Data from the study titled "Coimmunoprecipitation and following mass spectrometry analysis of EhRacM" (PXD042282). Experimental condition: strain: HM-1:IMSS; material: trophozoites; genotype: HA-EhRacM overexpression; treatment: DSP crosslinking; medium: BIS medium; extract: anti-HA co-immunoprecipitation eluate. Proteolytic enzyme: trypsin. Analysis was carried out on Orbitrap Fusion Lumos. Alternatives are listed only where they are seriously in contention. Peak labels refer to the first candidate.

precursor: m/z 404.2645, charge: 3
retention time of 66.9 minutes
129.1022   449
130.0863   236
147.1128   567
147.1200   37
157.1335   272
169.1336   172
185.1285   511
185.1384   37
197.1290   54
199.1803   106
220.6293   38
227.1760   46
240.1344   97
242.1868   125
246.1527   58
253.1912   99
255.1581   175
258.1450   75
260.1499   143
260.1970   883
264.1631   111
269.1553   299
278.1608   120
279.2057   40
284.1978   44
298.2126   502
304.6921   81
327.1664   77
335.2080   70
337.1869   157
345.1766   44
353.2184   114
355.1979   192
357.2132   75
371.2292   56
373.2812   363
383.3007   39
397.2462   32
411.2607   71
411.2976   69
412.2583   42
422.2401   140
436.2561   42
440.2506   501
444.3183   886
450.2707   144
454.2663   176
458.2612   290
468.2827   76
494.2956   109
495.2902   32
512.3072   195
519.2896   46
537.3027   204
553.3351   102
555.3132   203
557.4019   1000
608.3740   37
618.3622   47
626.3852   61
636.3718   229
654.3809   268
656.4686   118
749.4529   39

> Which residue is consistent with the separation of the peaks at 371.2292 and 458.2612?
Taking the difference yields 87.0320, in agreement with serine (S), residue mass 87.0320.

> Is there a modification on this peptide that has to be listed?
No, there is none to report.

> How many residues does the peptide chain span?
11 residues long.

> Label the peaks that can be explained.
557.4019 y5, 444.3183 y4, 260.1970 y2, 147.1128 y1, 185.1285 internal LA, 298.2126 internal LAI, 440.2506 b4-H2O, 129.1022 y1-H2O, 373.2812 y3, 269.1553 b5-H2O^2, 458.2612 b4, 157.1335 internal LA-CO, 654.3809 b6, 130.0863 y1-NH3, 636.3718 b6-H2O, 537.3027 b5-H2O, 555.3132 b5, 169.1336 internal PV-CO, 242.1868 y2-H2O, 278.1608 b5^2, 656.4686 y6, 353.2184 b3-H2O, 199.1803 internal IL-CO, 240.1344 b2-H2O, 258.1450 b2, 411.2976 internal LAIL, 626.3852 a6, 371.2292 b3, 197.1290 internal PV, 227.1760 internal IL, 284.1978 internal VLA, 279.2057 y5^2, 749.4529 b7-H2O, 220.6293 b4-H2O^2, 397.2462 internal LSPV

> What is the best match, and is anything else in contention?
EKLSPVLAILK [high]

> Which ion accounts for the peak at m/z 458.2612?
The ion observed at m/z 458.2612 is b4. It represents the first 4 residues (EKLS), charge 1+.